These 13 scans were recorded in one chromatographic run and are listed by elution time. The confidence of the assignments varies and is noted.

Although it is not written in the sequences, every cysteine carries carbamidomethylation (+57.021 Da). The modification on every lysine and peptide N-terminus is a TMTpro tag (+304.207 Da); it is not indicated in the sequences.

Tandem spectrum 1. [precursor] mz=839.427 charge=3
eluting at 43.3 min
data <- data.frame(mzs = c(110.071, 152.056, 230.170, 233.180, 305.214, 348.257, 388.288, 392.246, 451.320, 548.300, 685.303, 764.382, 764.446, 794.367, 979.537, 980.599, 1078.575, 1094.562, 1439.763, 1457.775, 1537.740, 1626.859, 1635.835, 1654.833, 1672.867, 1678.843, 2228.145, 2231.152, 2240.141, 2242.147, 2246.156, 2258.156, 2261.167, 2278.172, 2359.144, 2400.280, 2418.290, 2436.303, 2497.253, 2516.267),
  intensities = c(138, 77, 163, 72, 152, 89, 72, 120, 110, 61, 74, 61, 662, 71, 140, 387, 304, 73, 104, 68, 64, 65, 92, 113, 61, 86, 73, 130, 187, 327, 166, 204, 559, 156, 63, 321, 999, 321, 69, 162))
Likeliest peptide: SSS(ph)TDQKDSQPSEK
Probability: 50%
Lower-ranked matches: SS(ph)STDQKDSQPSEK (40%); SSST(ph)DQKDSQPSEK (10%)
These differ only in where the modification sits.
Measured neutral mass: 2515.259 Da
Ions assigned (top candidate): [(764.446, "y4"), (2516.267, "precursor"), (305.214, "whole tag"), (979.537, "y6"), (392.246, "b1"), (451.320, "y1"), (1439.763, "b8-H3PO4"), (1094.562, "y7"), (1537.740, "b8"), (548.300, "b3-H3PO4")]

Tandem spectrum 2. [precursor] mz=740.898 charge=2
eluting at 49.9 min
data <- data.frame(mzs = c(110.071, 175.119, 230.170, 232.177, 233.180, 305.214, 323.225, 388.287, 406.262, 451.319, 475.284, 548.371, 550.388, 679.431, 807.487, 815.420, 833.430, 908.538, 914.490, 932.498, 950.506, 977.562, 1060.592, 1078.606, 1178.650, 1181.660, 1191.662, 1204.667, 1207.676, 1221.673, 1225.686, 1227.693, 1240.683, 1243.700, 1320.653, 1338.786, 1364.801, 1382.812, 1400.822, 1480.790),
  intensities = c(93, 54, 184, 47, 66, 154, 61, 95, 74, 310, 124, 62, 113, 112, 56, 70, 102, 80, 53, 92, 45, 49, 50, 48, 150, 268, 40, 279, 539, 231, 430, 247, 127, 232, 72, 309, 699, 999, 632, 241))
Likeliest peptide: TS(ph)TQEVK
Probability: 90%
Molecular formula: C48[13C]14H108N11[15N]4O23P | Share of listed intensity explained: 20% | Measured neutral mass: 1479.781 Da
Ions assigned: [(451.319, "y1"), (1480.790, "precursor"), (305.214, "whole tag"), (475.284, "b2-H3PO4"), (550.388, "y2"), (679.431, "y3"), (833.430, "b5-H3PO4"), (932.498, "b6-H3PO4"), (908.538, "y5"), (406.262, "b1"), (807.487, "y4"), (977.562, "y6-H3PO4")]

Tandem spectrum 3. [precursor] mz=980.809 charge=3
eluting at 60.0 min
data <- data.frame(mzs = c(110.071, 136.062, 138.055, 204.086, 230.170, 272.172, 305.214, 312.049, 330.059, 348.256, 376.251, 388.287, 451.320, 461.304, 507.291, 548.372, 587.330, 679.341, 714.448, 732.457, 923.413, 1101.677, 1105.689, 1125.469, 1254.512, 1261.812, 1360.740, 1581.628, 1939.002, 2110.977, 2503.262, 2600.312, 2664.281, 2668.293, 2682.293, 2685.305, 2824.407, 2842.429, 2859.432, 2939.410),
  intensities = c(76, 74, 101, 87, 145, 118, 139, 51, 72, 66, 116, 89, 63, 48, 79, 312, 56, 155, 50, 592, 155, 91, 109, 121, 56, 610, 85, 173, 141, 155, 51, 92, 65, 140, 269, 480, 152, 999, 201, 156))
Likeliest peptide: AMGDEDSDESGGGS(ph)PKPSPK
Probability: 90%
Lower-ranked matches: AMGDEDSDES(ph)GGGSPKPSPK (5%)
These differ only in where the modification sits.
Molecular formula: C101[13C]21H198N25[15N]6O47PS | Share of listed intensity explained: 42% | Measured neutral mass: 2939.405 Da
Ions assigned (top candidate): [(1261.812, "y6"), (732.457, "y4"), (548.372, "y2"), (1581.628, "b14-H3PO4"), (923.413, "b6"), (679.341, "b4"), (2110.977, "b16-H3PO4"), (305.214, "whole tag"), (1125.469, "b8"), (376.251, "b1"), (507.291, "b2"), (348.256, "a1"), (451.320, "y1"), (1254.512, "b9"), (714.448, "y4-H2O")]

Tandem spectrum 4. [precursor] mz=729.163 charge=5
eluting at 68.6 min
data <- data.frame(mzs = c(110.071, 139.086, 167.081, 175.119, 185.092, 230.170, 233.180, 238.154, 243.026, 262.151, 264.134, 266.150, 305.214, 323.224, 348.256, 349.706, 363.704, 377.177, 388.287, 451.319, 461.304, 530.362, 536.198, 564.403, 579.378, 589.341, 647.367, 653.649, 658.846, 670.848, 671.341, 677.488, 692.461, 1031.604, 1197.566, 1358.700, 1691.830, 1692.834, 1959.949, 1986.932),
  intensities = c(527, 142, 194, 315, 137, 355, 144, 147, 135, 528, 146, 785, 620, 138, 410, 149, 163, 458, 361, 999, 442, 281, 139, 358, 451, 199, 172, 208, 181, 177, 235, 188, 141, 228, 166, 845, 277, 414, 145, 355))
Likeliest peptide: HFHASQCPRPTS(ph)PVSTDSNMSAAVIQK
Probability: 35%
Lower-ranked matches: HFHAS(ph)QCPRPTSPVSTDSNMSAAVIQK (25%); HFHASQCPRPTSPVSTDSNMS(ph)AAVIQK (10%); HFHASQCPRPTSPVS(ph)TDSNMSAAVIQK (10%)
These differ only in where the modification sits.
Measured neutral mass: 3640.779 Da
Ions assigned (top candidate): [(451.319, "y1"), (305.214, "whole tag"), (110.071, "immonium H"), (579.378, "y2"), (1692.834, "b12-H3PO4"), (1986.932, "b14"), (589.341, "b2"), (363.704, "b3(2+)"), (692.461, "y3")]

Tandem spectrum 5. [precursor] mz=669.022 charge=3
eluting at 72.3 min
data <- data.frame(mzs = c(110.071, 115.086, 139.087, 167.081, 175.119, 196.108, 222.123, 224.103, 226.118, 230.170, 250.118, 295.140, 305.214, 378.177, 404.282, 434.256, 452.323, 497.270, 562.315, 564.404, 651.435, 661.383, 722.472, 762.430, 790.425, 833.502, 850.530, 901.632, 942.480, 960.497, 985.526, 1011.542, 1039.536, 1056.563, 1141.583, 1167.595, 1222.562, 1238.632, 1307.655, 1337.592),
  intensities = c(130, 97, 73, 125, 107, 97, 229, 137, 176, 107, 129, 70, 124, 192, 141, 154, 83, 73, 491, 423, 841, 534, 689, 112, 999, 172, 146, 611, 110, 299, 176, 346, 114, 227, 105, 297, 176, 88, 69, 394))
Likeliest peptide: EQVETS(ph)PQASLK
Probability: 85%
Lower-ranked matches: EQVET(ph)SPQASLK (15%)
These differ only in where the modification sits.
Molecular formula: C71[13C]14H144N17[15N]4O31P | Share of listed intensity explained: 58% | Measured neutral mass: 2004.044 Da
Ions assigned (top candidate): [(790.425, "b4"), (651.435, "y3"), (722.472, "y4"), (661.383, "b3"), (562.315, "b2"), (564.404, "y2"), (1337.592, "b9-NH3"), (960.497, "b6-H3PO4"), (226.118, "internal-PQ"), (833.502, "y5-NH3"), (434.256, "b1"), (850.530, "y5"), (305.214, "whole tag"), (762.430, "a4"), (497.270, "internal-PQASL")]

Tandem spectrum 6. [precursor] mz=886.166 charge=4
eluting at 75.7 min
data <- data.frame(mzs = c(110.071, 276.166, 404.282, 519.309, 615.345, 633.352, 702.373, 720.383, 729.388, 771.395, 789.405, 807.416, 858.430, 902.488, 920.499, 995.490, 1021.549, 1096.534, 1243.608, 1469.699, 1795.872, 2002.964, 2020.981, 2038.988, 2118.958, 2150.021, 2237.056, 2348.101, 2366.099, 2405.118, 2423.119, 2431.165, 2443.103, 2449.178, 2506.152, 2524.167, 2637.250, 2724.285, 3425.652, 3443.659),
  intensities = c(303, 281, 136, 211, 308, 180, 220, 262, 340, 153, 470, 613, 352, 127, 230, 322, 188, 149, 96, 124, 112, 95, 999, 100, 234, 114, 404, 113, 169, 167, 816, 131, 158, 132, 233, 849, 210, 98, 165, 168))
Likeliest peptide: VDNSSLTGESEPQTRS(ph)PEFTHENPLETR
Probability: 90%
Lower-ranked matches: VDNSSLTGESEPQT(ph)RSPEFTHENPLETR (10%)
These differ only in where the modification sits.
Molecular formula: C139[13C]7H231N40[15N]2O58P | Share of listed intensity explained: 86% | Measured neutral mass: 3540.635 Da
Ions assigned (top candidate): [(2020.981, "y17-H3PO4"), (2524.167, "y22-H3PO4"), (2423.119, "y21-H3PO4"), (807.416, "b5"), (789.405, "b5-H2O"), (2237.056, "y19-H3PO4"), (858.430, "y7"), (729.388, "y6"), (995.490, "y8"), (615.345, "y5"), (110.071, "immonium H"), (276.166, "y2"), (720.383, "b4"), (2118.958, "y17"), (920.499, "b6"), (702.373, "b4-H2O"), (519.309, "b2"), (2637.250, "y23-H3PO4"), (1021.549, "b7"), (633.352, "b3"), (2366.099, "y20-H3PO4"), (1096.534, "y9"), (404.282, "b1"), (2449.178, "b20-H3PO4"), (902.488, "b6-H2O"), (1469.699, "y12"), (2150.021, "y18-H3PO4"), (1795.872, "y15-H3PO4"), (2724.285, "y24-H3PO4"), (1243.608, "y10")]

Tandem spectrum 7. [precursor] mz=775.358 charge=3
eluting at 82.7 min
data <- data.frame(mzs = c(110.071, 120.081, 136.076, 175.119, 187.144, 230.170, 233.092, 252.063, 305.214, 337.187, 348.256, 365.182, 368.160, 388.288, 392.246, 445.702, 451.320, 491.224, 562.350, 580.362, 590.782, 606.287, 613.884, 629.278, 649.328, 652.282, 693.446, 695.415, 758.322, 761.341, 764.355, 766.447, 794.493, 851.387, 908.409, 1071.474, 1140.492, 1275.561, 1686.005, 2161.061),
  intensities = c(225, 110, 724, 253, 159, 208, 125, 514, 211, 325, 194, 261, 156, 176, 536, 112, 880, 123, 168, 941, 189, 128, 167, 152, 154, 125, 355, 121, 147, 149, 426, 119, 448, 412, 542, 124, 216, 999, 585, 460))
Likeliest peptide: SPCDSGYS(ph)YETIEK
Probability: 95%
Molecular formula: C85[13C]14H153N18[15N]4O37PS | Share of listed intensity explained: 49% | Measured neutral mass: 2323.052 Da
Ions assigned: [(580.362, "y2"), (451.320, "y1"), (136.076, "immonium Y"), (908.409, "b6"), (392.246, "b1"), (794.493, "y4"), (764.355, "b4"), (851.387, "b5"), (693.446, "y3"), (1140.492, "b8-H3PO4"), (305.214, "whole tag"), (562.350, "y2-H2O"), (649.328, "b3"), (1071.474, "b7")]

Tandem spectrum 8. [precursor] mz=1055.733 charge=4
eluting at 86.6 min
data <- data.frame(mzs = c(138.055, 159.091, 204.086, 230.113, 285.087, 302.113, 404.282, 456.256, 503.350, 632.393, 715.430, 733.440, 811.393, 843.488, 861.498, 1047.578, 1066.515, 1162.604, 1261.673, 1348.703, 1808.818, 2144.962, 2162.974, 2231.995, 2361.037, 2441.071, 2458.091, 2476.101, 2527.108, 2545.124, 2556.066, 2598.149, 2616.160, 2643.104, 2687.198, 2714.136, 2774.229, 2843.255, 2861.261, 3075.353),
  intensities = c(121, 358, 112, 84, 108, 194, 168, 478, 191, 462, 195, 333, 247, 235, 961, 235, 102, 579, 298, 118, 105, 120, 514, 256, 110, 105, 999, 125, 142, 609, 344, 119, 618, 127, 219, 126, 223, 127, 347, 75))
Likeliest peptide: VVETQWDVSSAASPES(ph)PQECARPEEPASPEEPPSR
Probability: 85%
Lower-ranked matches: VVETQWDVSSAAS(ph)PESPQECARPEEPASPEEPPSR (10%)
These differ only in where the modification sits.
Molecular formula: C169[13C]7H273N46[15N]2O68PS | Share of listed intensity explained: 91% | Measured neutral mass: 4218.903 Da
Ions assigned (top candidate): [(2458.091, "y22-H3PO4"), (861.498, "b5"), (2616.160, "y24-H3PO4"), (2545.124, "y23-H3PO4"), (1162.604, "b7"), (2162.974, "y19"), (456.256, "y4"), (632.393, "b3"), (159.091, "immonium W"), (2861.261, "y27-H3PO4"), (2556.066, "y22"), (733.440, "b4"), (1261.673, "b8"), (2231.995, "y20-H3PO4"), (811.393, "y7"), (843.488, "b5-H2O"), (1047.578, "b6"), (2774.229, "y26-H3PO4"), (2687.198, "y25-H3PO4"), (715.430, "b4-H2O"), (302.113, "internal-WD"), (503.350, "b2"), (404.282, "b1"), (2643.104, "y23"), (2714.136, "y24"), (2144.962, "y19-H2O"), (1348.703, "b9"), (2361.037, "y21-H3PO4"), (1808.818, "y16"), (1066.515, "y10"), (230.113, "internal-TQ"), (3075.353, "y29-H3PO4")]

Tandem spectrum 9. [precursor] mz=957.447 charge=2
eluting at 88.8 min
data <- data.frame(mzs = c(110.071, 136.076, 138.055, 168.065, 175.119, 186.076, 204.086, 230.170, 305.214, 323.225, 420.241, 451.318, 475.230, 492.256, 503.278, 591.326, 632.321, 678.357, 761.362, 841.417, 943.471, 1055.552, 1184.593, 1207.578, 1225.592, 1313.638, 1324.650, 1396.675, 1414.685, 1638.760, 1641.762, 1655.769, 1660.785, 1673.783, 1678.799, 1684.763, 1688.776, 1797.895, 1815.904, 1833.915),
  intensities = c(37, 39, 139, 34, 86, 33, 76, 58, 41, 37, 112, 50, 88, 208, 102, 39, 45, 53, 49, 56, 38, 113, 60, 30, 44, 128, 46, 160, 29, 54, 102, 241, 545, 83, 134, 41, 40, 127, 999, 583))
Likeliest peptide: DT(ph)EELTYSVPYGR
Probability: 99%
Molecular formula: C75[13C]7H126N17[15N]2O31P | Share of listed intensity explained: 29% | Measured neutral mass: 1912.879 Da
Ions assigned: [(492.256, "y4"), (1396.675, "y12-H3PO4"), (1313.638, "y11"), (1055.552, "y9"), (420.241, "b1"), (503.278, "b2-H3PO4"), (475.230, "y4-NH3"), (175.119, "y1"), (1184.593, "y10"), (841.417, "y7"), (678.357, "y6"), (761.362, "b4-H3PO4"), (1324.650, "b9-H3PO4"), (632.321, "b3-H3PO4"), (1225.592, "b8-H3PO4"), (305.214, "whole tag"), (136.076, "immonium Y"), (591.326, "y5")]

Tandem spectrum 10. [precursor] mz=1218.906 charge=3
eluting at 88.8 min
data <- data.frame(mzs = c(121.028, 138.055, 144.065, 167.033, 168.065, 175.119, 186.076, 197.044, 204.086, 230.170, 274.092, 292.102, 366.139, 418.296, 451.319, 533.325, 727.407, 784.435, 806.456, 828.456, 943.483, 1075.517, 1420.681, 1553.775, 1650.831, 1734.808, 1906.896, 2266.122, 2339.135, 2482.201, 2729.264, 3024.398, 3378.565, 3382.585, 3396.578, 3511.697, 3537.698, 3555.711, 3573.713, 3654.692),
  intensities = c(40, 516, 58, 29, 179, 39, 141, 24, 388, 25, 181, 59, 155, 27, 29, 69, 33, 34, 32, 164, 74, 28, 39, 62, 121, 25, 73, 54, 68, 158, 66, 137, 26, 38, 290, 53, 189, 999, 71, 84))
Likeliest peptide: LDGETAS(ph)DSESRAETAPPPTSIDDTPEVLNR
Probability: 50%
Lower-ranked matches: LDGET(ph)ASDSESRAETAPPPTSIDDTPEVLNR (30%); LDGETASDS(ph)ESRAETAPPPTSIDDTPEVLNR (10%)
These differ only in where the modification sits.
Measured neutral mass: 3653.696 Da
Ions assigned (top candidate): [(828.456, "y7"), (2482.201, "y23"), (3024.398, "y29-H3PO4"), (1650.831, "y15"), (3654.692, "precursor"), (943.483, "y8"), (1906.896, "b16-H3PO4"), (533.325, "b2"), (2729.264, "b24-H3PO4"), (1553.775, "y14"), (2266.122, "y21"), (175.119, "y1"), (3382.585, "b30-H3PO4"), (727.407, "y6"), (1075.517, "b8-H3PO4"), (418.296, "b1"), (1734.808, "b14-H3PO4")]

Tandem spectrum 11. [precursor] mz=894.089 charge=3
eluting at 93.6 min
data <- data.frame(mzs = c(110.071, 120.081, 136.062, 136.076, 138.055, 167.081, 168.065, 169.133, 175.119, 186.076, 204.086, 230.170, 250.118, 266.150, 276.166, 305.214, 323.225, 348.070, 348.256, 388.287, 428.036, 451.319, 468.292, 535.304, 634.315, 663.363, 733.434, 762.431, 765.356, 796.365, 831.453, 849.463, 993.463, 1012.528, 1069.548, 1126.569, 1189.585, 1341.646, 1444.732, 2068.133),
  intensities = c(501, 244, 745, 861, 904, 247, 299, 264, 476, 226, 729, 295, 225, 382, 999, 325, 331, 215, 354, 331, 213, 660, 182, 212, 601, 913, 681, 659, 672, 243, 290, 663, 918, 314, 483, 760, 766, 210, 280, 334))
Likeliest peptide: TEQVSYGGPTS(ph)PVVEMGVSDTR
Probability: 90%
Lower-ranked matches: TEQVSYGGPT(ph)SPVVEMGVSDTR (10%)
These differ only in where the modification sits.
Molecular formula: C104[13C]7H180N27[15N]2O43PS | Share of listed intensity explained: 52% | Measured neutral mass: 2679.245 Da
Ions assigned (top candidate): [(276.166, "y2"), (993.463, "y9"), (663.363, "b3"), (136.076, "immonium Y"), (1189.585, "y11"), (1126.569, "b8"), (765.356, "y7"), (849.463, "b5"), (762.431, "b4"), (634.315, "y6"), (1069.548, "b7"), (175.119, "y1"), (305.214, "whole tag"), (1012.528, "b6"), (831.453, "b5-H2O"), (535.304, "b2")]

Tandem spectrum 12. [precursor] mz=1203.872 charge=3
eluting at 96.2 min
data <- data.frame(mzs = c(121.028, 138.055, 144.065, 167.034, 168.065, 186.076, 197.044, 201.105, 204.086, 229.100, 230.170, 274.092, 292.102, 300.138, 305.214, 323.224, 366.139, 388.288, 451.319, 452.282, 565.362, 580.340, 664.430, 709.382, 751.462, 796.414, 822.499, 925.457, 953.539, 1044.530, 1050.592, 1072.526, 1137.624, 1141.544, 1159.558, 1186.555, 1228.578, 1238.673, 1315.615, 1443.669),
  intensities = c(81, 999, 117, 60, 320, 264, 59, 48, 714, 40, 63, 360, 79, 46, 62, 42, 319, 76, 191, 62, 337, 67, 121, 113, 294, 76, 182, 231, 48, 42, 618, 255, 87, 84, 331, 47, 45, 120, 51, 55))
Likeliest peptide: FQESEFSSS(ph)QGEDENSAQTSPMASVNK
Probability: 40%
Lower-ranked matches: FQESEFSS(ph)SQGEDENSAQTSPMASVNK (35%); FQESEFSSSQGEDENS(ph)AQTSPMASVNK (25%)
These differ only in where the modification sits.
Measured neutral mass: 3608.594 Da
Ions assigned (top candidate): [(1050.592, "y7"), (565.362, "y2"), (1159.558, "b7"), (751.462, "y4"), (1072.526, "b6"), (925.457, "b5"), (451.319, "y1"), (822.499, "y5"), (664.430, "y3"), (1238.673, "y9"), (709.382, "b3"), (1137.624, "y8"), (1141.544, "b7-H2O"), (796.414, "b4"), (580.340, "b2"), (305.214, "whole tag"), (452.282, "b1"), (1443.669, "b10-H3PO4"), (1315.615, "b9-H3PO4"), (201.105, "internal-PM-CO"), (953.539, "y6"), (300.138, "internal-PMA"), (1228.578, "b8-H2O"), (1044.530, "a6"), (229.100, "internal-PM")]

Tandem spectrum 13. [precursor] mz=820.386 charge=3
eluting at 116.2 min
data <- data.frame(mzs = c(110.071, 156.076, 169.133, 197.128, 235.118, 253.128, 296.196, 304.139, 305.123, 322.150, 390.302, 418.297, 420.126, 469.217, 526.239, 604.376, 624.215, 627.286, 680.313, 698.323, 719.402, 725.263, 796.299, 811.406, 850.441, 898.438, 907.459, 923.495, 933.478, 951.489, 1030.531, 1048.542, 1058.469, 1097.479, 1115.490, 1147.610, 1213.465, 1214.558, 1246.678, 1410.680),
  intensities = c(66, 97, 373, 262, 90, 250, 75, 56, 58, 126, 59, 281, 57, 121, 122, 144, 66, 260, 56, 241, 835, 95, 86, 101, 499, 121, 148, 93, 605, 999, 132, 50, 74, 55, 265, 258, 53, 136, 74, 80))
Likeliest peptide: IWDMTPVVGCSLATGFS(ph)PH
Probability: 99%
Molecular formula: C101[13C]7H165N24[15N]2O33PS2 | Share of listed intensity explained: 95% | Measured neutral mass: 2458.136 Da
Ions assigned: [(951.489, "b5"), (719.402, "b3"), (933.478, "b5-H2O"), (850.441, "b4"), (169.133, "internal-PV-CO"), (418.297, "b1"), (1115.490, "y11-H3PO4"), (197.128, "internal-PV"), (627.286, "y6-H3PO4"), (1147.610, "b7"), (253.128, "y2"), (698.323, "y7-H3PO4"), (604.376, "b2"), (1214.558, "y12-H3PO4"), (1030.531, "b6-H2O"), (322.150, "y3-H3PO4"), (526.239, "y5-H3PO4"), (898.438, "y9-H3PO4"), (469.217, "y4-H3PO4"), (811.406, "y8-H3PO4"), (156.076, "y1"), (725.263, "y6"), (923.495, "a5"), (235.118, "y2-H2O"), (796.299, "y7"), (1410.680, "y14-H3PO4"), (296.196, "internal-PVV"), (1246.678, "b8"), (1058.469, "y10-H3PO4"), (110.071, "immonium H"), (624.215, "y5"), (390.302, "a1"), (420.126, "y3"), (1213.465, "y11"), (1048.542, "b6")]

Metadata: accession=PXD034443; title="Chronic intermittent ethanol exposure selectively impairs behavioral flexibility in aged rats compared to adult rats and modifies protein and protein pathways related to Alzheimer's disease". Source species: Rattus norvegicus. Proteolysis was carried out with trypsin. Source instrument: Q Exactive HF.